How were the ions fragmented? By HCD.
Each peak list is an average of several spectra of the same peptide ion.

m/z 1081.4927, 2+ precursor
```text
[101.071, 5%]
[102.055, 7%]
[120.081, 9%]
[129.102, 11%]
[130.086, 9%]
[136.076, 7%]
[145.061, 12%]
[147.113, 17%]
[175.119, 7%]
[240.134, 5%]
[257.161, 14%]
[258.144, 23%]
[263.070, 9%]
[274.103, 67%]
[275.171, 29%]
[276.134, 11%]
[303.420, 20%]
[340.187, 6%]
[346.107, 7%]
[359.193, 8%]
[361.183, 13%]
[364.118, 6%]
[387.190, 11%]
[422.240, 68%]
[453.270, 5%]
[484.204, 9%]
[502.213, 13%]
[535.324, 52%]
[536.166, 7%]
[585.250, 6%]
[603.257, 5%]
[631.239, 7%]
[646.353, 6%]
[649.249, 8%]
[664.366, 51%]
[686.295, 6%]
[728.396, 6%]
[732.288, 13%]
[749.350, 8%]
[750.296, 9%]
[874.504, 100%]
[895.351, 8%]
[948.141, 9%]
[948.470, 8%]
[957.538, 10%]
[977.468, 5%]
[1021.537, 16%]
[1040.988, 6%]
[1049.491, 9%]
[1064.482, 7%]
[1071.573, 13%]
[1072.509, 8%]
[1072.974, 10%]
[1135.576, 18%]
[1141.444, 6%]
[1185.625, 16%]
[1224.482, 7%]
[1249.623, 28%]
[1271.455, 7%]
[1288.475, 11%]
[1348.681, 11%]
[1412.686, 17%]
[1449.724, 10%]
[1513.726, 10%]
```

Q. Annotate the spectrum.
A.
147.113  y1+ +K
275.171  y2+ +Q
422.240  y3+ +F
535.324  y4+ +L
664.366  y5+ +E
874.504  y7+ +PI
1021.537  y8+ +M(+15.99)
1135.576  y9+ +N
1249.623  y10+ +N
1412.686  y11+ +Y
1513.726  y12+ +T
145.061  b2+ +SG
274.103  b3+ +E
387.190  b4+ +I
502.213  b5+ +D
649.249  b6+ +M(+15.99)
750.296  b7+ +T
1141.444  b10+ +YNN
1288.475  b11+ +M(+15.99)
129.102  y1-H2O+
130.086  y1-NH3+
257.161  y2-H2O+
258.144  y2-NH3+
646.353  y5-H2O+
957.538  y8-CH4SO+
1071.573  y9-CH4SO+
1185.625  y10-CH4SO+
1348.681  y11-CH4SO+
1449.724  y12-CH4SO+
484.204  b5-H2O+
585.250  b6-CH4SO+
631.239  b6-H2O+
686.295  b7-CH4SO+
732.288  b7-H2O+
895.351  b8-H2O+
1224.482  b11-CH4SO+
1271.455  b11-NH3+
359.193  a4+
1049.491  precursor-CH4SO++
1072.974  precursor-NH3++
263.070  internal DM(+15.99)
276.134  internal FQ
340.187  internal PIE
346.107  internal DM(+15.99)T-H2O
364.118  internal DM(+15.99)T
453.270  internal PIEL
728.396  internal PIELFQ
101.071  imm Q
102.055  imm E
120.081  imm F
136.076  imm Y

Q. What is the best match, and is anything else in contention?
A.
1. SGEIDM(+15.99)TYNNM(+15.99)PIELFQK [confident, 99%]

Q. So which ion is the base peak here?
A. The ion at m/z 874.504 is y7+, corresponding to the last 7 residues (PIELFQK), charge 1+.

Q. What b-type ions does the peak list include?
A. b2, b3, b4, b5, b6, b7, b10 and b11.